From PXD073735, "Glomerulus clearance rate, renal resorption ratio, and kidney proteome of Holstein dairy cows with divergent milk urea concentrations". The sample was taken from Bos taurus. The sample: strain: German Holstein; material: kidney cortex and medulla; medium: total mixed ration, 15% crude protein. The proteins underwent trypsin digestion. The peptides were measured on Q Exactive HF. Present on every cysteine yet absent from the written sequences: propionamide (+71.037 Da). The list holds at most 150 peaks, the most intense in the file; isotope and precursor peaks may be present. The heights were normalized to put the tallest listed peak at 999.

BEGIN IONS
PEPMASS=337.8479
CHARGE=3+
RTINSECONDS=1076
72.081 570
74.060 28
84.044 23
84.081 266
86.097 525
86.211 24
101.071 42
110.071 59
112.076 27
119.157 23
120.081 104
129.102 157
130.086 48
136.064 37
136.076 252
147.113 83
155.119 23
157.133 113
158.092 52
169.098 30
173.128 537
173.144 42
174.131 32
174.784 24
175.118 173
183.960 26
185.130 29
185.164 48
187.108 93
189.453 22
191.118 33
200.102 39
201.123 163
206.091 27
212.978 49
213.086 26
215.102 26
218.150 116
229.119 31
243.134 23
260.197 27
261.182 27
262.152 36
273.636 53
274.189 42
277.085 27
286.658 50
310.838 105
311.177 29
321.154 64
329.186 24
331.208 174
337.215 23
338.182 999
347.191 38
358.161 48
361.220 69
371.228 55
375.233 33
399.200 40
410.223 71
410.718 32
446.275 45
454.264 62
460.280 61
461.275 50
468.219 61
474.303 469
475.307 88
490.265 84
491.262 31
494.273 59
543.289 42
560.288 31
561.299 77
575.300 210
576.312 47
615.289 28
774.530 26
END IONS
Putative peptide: KLEM[Oxidation]YGVR
Confidence: 99%
Modifications: oxidation on M4
Elemental formula: C44H74N12O13S
Theoretical neutral mass: 1010.5219 Da
Error: -0.0 ppm
From protein: FERM, ARHGEF and pleckstrin domain-containing protein 1 (FARP1, A0ABI0P3S2)
Measured neutral mass: 1010.522 Da
Annotation:
- 72.08: imm V
- 84.04: imm E-H2O
- 84.08: imm K-NH3
- 86.10: imm L/I
- 136.08: imm Y
- 158.09: y1-NH3
- 175.12: y1
- 274.19: y2
- 321.15: y5++
- 331.21: y3
- 371.23: b3
- 454.26: b4-CH4SO
- 494.27: y4